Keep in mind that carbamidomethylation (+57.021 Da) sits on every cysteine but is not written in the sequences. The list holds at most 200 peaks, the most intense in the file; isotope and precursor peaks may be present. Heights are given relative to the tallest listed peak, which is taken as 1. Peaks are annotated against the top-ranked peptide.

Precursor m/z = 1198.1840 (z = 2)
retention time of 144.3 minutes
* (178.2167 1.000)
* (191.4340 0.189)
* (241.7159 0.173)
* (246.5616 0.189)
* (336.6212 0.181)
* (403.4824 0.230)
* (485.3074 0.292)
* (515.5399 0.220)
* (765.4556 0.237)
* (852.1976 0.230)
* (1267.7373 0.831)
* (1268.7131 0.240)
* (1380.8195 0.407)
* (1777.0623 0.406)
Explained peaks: y4 485.3074; y11 1267.7373; y12 1380.8195; y16 1777.0623
Candidate peptides:
#1 YSLPASPSVILPIQVMLTPLQK 60%
#2 something unlisted 40%
Observed mass: 2394.353 Da

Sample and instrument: Sample from Homo sapiens. Recorded for this sample: material: retinal pigment epithelium, organelle-enriched fraction; clinical group: no AMD (Minnesota Grading System stage 1). Proteins were cut into peptides with trypsin. Which instrument? Orbitrap Fusion Lumos.